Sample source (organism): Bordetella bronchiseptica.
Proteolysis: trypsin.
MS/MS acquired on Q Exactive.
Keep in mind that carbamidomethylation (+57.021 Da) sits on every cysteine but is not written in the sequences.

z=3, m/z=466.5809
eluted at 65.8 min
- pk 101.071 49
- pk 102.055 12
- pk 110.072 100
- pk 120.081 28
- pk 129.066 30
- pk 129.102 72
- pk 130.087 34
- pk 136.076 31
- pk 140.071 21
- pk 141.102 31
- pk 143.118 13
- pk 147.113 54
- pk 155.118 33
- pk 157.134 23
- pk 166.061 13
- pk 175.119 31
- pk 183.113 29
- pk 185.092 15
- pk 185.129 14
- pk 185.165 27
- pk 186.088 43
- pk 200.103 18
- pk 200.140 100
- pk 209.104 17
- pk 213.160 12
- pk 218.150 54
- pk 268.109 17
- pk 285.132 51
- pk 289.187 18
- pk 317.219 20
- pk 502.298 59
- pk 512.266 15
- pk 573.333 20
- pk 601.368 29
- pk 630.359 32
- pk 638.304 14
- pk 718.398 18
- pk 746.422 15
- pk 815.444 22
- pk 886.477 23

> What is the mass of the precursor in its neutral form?
The m/z less the proton mass (1.00728), all multiplied by 3, is 1396.721 Da.

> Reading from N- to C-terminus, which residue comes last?
Lysine (K)

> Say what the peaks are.
m/z 110.072: imm(H)
m/z 200.140: a2
m/z 129.102: y1-H2O
m/z 502.298: y5
m/z 147.113: y1
m/z 218.150: y2
m/z 101.071: imm(Q)
m/z 186.088: internal GQ
m/z 130.087: y1-NH3
m/z 630.359: y7
m/z 129.066: internal AG
m/z 120.081: imm(F)
m/z 886.477: y11
m/z 815.444: y10
m/z 317.219: y3
m/z 573.333: y6
m/z 200.103: internal AGA
m/z 209.104: internal HA
m/z 512.266: b4

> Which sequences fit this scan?
NIFHAGGAGAGQVAK (confidence 99%)

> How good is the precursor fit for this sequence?
From the calculated m/z, 466.5810, an error of -0.2 ppm follows.

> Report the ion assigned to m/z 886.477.
The peak at m/z 886.477 is assigned to y11, which represents the last 11 residues (AGGAGAGQVAK), charge 1+.

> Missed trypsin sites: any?
None present.

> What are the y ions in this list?
y1, y2, y3, y5, y6, y7, y10 and y11.